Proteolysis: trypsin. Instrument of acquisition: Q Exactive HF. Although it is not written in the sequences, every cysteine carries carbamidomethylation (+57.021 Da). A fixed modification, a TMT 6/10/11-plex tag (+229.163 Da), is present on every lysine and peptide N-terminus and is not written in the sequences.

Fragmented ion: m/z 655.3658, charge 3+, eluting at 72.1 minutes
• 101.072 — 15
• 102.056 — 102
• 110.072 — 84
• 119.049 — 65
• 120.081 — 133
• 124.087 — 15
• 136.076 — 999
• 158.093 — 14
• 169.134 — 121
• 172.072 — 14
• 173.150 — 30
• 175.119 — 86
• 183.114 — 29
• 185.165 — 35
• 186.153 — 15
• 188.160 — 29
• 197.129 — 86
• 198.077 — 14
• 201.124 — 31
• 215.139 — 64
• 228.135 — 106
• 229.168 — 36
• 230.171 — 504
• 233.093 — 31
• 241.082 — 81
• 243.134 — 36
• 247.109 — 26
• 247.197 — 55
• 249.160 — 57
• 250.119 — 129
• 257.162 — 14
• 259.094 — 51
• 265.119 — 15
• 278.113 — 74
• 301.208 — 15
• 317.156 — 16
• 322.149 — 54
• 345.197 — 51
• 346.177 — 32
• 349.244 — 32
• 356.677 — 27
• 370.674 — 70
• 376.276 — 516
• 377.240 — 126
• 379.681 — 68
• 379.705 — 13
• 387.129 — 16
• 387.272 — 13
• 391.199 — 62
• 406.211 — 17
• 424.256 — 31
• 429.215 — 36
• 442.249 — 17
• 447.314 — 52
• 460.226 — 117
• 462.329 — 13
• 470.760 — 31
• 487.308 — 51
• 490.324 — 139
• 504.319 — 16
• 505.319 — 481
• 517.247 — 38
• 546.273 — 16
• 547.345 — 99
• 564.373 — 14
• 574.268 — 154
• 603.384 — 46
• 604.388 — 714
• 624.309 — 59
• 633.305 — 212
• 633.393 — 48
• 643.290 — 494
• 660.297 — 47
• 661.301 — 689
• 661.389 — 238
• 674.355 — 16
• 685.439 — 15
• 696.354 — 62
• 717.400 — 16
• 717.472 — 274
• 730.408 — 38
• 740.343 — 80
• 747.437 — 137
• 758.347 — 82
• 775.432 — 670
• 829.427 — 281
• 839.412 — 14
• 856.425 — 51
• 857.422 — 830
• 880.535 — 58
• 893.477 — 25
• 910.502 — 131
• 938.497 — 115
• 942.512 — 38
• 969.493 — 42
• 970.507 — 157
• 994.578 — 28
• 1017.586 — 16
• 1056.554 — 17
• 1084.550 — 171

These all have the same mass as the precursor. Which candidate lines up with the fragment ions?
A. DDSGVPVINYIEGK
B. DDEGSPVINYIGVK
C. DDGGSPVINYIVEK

Select C (DDGGSPVINYIVEK).

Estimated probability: 99%
Annotation: imm(E) = 102.056, imm(Y) = 136.076, int(PV-CO) = 169.134, int(PV) = 197.129, int(IN) = 228.135, whole tag = 230.171, int(NY-CO) = 250.119, int(NY) = 278.113, b1+ = 345.197, y1+ = 376.276, int(INY) = 391.199, int(PVIN) = 424.256, b2+ = 460.226, y2-H2O+ = 487.308, y2+ = 505.319, b3+ = 517.247, a4+ = 546.273, b4+ = 574.268, y3+ = 604.388, a5+ = 633.305, b5-H2O+ = 643.290, b5+ = 661.301, y4+ = 717.472, b6-H2O+ = 740.343, b6+ = 758.347, a7+ = 829.427, b7-H2O+ = 839.412, b7+ = 857.422, y5+ = 880.535, a8+ = 942.512, b8+ = 970.507, y6+ = 994.578, a9+ = 1056.554, b9+ = 1084.550